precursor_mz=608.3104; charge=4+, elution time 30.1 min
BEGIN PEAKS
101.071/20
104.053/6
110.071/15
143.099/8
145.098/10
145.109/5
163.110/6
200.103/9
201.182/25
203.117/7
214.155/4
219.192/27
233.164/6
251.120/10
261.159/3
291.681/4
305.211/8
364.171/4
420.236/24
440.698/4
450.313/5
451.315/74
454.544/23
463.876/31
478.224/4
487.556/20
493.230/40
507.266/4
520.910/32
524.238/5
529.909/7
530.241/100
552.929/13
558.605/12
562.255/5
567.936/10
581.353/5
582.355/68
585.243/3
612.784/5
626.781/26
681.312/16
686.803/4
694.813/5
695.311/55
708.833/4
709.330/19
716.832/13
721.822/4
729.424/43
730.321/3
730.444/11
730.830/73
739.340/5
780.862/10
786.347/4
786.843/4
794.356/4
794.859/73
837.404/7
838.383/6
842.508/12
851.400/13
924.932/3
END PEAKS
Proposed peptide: [iTRAQ8plex]-DSSDEEREHAQIFMK[iTRAQ8plex]
Est. probability: 0.99
Molecular formula: C89[13C]14H164N28[15N]2O35S
Mass error: +0.8 ppm
Explained intensity: 68%
Bond coverage: 11 of 14
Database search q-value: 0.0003
Precursor neutral mass: 2429.212 Da
Assignments:
- 451.315: y1+
- 582.355: y2+
- 291.681: y2++
- 729.424: y3+
- 842.508: y4+
- 420.236: b1+
- 507.266: b2+
- 709.330: b4+
- 562.255: b7++
- 626.781: b8++
- 695.311: b9++
- 463.876: b9+++
- 730.830: b10++
- 487.556: b10+++
- 794.859: b11++
- 530.241: b11+++
- 851.400: b12++
- 567.936: b12+++
- 924.932: b13++
- 686.803: b9-NH3++
- 721.822: b10-H2O++
- 786.347: b11-NH3++
- 200.103: int. AQ
- 233.164: int. IF-CO
- 261.159: int. IF
- 101.071: imm Q
- 104.053: imm M
- 110.071: imm H
- 305.211: tag ion
- 786.843: b11-NH3++ M+1

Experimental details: Species sampled: Penaeus vannamei. Experimental condition: material: hepatopancreas; treatment: white spot syndrome virus infection; time: 12 h post infection. Proteolysis: trypsin. The measurements were made on Q Exactive HF.